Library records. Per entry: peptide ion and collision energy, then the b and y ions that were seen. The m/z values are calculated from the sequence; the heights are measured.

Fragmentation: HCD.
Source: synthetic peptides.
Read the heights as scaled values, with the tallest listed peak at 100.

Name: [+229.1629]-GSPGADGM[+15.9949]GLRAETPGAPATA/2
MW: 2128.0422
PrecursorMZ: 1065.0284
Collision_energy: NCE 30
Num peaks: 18
287.192 6 b1
359.193 38 y4
374.224 38 b2
584.304 31 y7
599.335 6 b5
685.352 6 y8
714.362 100 b6
722.856 12 b13²⁺
773.380 12 b14²⁺
850.417 6 b16²⁺
885.936 44 b17²⁺
969.981 19 b19²⁺
1020.505 25 b20²⁺
1211.638 6 y13
1415.695 38 y15
1545.753 6 b14
1755.833 6 y19
1770.864 6 b17

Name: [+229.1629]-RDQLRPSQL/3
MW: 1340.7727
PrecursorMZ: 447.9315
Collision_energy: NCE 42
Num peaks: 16
132.102 58 y1
193.639 29 b1²⁺
251.153 100 b2²⁺
315.182 53 b3²⁺
357.219 5 y6²⁺
371.724 50 b4²⁺
386.271 11 b1
444.245 8 y4
449.775 11 b5²⁺
498.301 18 b6²⁺
501.298 47 b2
541.817 68 b7²⁺
600.346 18 y5
713.430 11 y6
742.441 21 b4
841.489 18 y7

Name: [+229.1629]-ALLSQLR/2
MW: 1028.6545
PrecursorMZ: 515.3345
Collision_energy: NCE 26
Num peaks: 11
175.119 100 y1
288.203 12 y2
301.207 37 b1
414.291 35 b2
503.294 16 y4
527.375 48 b3
614.407 28 b4
616.378 23 y5
729.462 41 y6
742.466 99 b5
855.550 62 b6

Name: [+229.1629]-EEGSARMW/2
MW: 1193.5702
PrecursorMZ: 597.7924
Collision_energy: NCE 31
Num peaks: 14
205.097 27 y1
336.138 19 y2
359.213 20 b1
430.227 100 b6²⁺
488.255 24 b2
492.239 3 y3
495.747 22 b7²⁺
545.277 8 b3
563.276 4 y4
632.309 34 b4
650.308 6 y5
703.346 20 b5
707.329 38 y6
836.372 35 y7

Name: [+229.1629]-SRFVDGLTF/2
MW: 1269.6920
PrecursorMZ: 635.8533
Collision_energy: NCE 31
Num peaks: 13
166.086 11 y1
267.134 22 y2
360.224 3 b4²⁺
417.737 100 b5²⁺
446.248 13 b6²⁺
473.303 1 b2
502.790 22 b7²⁺
553.314 43 b8²⁺
719.440 2 b4
834.467 7 b5
891.489 7 b6
1004.573 14 b7
1105.620 3 b8

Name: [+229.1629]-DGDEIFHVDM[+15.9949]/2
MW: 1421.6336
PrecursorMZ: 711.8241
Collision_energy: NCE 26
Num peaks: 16
166.053 6 y1
281.080 6 y2
345.197 24 b1
380.149 11 y3
517.208 18 y4
522.253 100 b7²⁺
571.788 66 b8²⁺
629.301 74 b9²⁺
646.288 7 b4
664.276 9 y5
759.372 16 b5
777.360 2 y6
906.441 33 b6
1043.500 8 b7
1078.451 7 y9
1142.568 1 b8

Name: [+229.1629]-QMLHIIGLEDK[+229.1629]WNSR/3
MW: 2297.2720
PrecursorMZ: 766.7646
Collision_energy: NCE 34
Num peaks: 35
175.119 20 y1
262.151 4 y2
358.229 39 b1
370.210 76 b4²⁺
376.194 7 y3
426.752 11 b5²⁺
460.269 50 y5²⁺
483.294 2 b6²⁺
489.269 57 b2
511.805 7 b7²⁺
517.783 9 y6²⁺
562.273 9 y4
582.304 7 y7²⁺
602.353 100 b3
667.357 11 y9²⁺
723.899 13 y10²⁺
739.412 54 b4
780.441 11 y11²⁺
848.970 35 y12²⁺
852.496 20 b5
905.512 9 y13²⁺
919.531 28 y5
965.580 9 b6
971.033 9 y14²⁺
1022.602 4 b7
1034.558 9 y6
1062.587 15 b14²⁺
1163.601 9 y7
1264.729 2 b9
1276.685 9 y8
1333.706 37 y9
1379.755 11 b10
1446.790 35 y10
1559.874 13 y11
1696.933 7 y12

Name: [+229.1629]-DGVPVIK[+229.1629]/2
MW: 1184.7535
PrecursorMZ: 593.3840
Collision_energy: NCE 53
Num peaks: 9
345.197 81 b1
376.276 34 y1
402.219 100 b2
489.360 23 y2
501.287 36 b3
588.428 5 y3
598.340 8 b4
685.481 10 y4
697.408 3 b5

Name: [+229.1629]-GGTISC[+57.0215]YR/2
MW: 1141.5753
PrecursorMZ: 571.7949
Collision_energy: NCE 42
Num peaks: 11
175.119 100 y1
287.192 7 b1
338.182 10 y2
344.213 6 b2
445.261 48 b3
558.345 33 b4
585.245 7 y4
645.377 33 b5
805.408 13 b6
856.398 8 y7
968.471 12 b7

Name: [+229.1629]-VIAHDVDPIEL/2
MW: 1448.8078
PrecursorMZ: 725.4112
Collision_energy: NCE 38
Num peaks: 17
132.102 1 y1
261.145 1 y2
329.239 8 b1
374.229 1 y3
383.226 59 b5²⁺
432.761 9 b6²⁺
442.323 11 b2
471.281 4 y4
490.274 100 b7²⁺
513.360 24 b3
538.801 11 b8²⁺
595.343 2 b9²⁺
650.419 5 b4
659.864 1 b10²⁺
765.446 16 b5
864.514 5 b6
979.541 18 b7

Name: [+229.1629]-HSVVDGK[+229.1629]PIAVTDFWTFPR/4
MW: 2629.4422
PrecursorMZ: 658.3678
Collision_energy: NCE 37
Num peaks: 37
175.119 7 y1
227.634 4 b2²⁺
272.172 17 y2
277.168 11 b3²⁺
326.703 8 b4²⁺
353.687 1 y5²⁺
367.229 13 b1
384.216 8 b5²⁺
394.573 46 b7³⁺
412.727 3 b6²⁺
419.240 17 y3
426.924 10 b8³⁺
454.261 17 b2
464.619 6 b9³⁺
488.298 3 b10³⁺
520.288 57 y4
553.330 21 b3
591.356 100 b7²⁺
639.882 3 b8²⁺
652.398 5 b4
696.424 22 b9²⁺
706.367 36 y5
731.943 40 b10²⁺
767.425 12 b5
781.477 12 b11²⁺
824.446 1 b6
832.001 2 b12²⁺
853.436 19 y6
889.514 26 b13²⁺
932.520 1 y14²⁺
963.048 3 b14²⁺
968.462 12 y7
990.033 2 y15²⁺
1039.567 1 y16²⁺
1069.510 12 y8
1168.579 3 y9
1239.616 3 y10

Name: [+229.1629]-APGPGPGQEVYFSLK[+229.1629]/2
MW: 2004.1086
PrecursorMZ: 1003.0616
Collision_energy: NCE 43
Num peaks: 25
301.207 100 b1
376.276 83 y1
398.260 13 b2
455.282 29 b3
489.360 30 y2
552.334 3 b4
576.392 48 y3
609.356 20 b5
723.460 43 y4
763.430 4 b7
775.924 4 y12²⁺
852.962 3 y14²⁺
886.524 48 y5
891.489 5 b8
985.592 18 y6
1020.531 10 b9
1114.635 10 y7
1119.600 5 b10
1242.693 3 y8
1282.663 4 b11
1299.715 4 y9
1396.767 7 y10
1453.789 5 y11
1550.842 3 y12
1704.916 2 y14

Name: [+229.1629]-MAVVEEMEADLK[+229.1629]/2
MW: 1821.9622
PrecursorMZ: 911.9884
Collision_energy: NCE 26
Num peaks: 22
361.211 28 b1
376.276 31 y1
432.248 30 b2
489.360 100 y2
531.316 50 b3
604.387 14 y3
630.385 37 b4
675.424 22 y4
759.427 23 b5
804.466 14 y5
888.470 25 b6
935.507 17 y6
1019.510 10 b7
1064.550 17 y7
1148.553 15 b8
1193.592 23 y8
1219.590 7 b9
1292.661 24 y9
1334.617 43 b10
1391.729 9 y10
1447.701 7 b11
1462.766 12 y11

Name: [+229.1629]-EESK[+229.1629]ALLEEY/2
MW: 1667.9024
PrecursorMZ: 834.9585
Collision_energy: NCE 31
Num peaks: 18
182.081 4 y1
311.124 2 y2
359.213 10 b1
488.255 9 b2
502.295 28 b5²⁺
558.837 69 b6²⁺
575.287 4 b3
615.379 65 b7²⁺
679.900 100 b8²⁺
744.422 92 b9²⁺
932.545 4 b4
1003.582 5 b5
1094.630 2 y7
1116.667 6 b6
1181.661 6 y8
1229.751 4 b7
1310.704 5 y9
1358.793 3 b8